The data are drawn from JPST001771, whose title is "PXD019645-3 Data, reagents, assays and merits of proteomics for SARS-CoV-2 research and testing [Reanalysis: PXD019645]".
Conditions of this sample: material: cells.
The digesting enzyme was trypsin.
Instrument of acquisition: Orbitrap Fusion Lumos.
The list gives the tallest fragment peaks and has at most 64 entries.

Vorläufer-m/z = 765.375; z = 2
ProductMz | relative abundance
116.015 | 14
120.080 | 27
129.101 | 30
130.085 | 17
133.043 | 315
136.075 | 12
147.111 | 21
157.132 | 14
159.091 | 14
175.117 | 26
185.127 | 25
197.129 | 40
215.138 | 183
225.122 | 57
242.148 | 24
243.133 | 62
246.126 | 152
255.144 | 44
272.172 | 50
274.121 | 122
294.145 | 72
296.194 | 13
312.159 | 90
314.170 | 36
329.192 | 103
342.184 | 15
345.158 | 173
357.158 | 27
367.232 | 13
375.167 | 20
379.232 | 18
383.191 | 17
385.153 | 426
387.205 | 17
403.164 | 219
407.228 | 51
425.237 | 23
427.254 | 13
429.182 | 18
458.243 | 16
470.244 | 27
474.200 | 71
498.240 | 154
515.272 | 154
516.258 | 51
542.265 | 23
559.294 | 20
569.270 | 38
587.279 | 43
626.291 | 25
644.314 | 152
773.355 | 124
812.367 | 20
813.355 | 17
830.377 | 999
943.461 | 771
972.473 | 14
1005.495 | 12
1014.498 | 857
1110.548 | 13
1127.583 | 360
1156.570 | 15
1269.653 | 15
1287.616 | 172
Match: ELC[+57.0215]LALGEEWGPR (confidence 99%)
Modified residues: carbamidomethylation on C3 | Molecular formula: C67H104N18O21S | Monoisotopic mass: 1528.7344 Da | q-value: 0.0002 | Neutral mass: 1528.735 Da | Order not fixed by the main ion series: E1-L2
Marked peaks: y1 175.117, y2 272.172, y3 329.192, y4 515.272, y5 644.314, y6 773.355, y7 830.377, y8 943.461, y9 1014.498, y10 1127.583, y11 1287.616, b2 243.133, b3 403.164, b5 587.279, y2-NH3 255.144, y7-H2O 812.367, y7-NH3 813.355, y10-NH3 1110.548, b2-H2O 225.122, b3-H2O 385.153, b4-H2O 498.240, b5-H2O 569.270, a2 215.138, a3 375.167, a5 559.294, LA-CO internal 157.132, LA internal 185.127, ALG internal 242.148, LC[+57.0215]-CO internal 246.126, LC[+57.0215] internal 274.121, C[+57.0215]LA internal 345.158, LC[+57.0215]L internal 387.205, LC[+57.0215]LA internal 458.243, imm(C(cam)) 133.043, imm(W) 159.091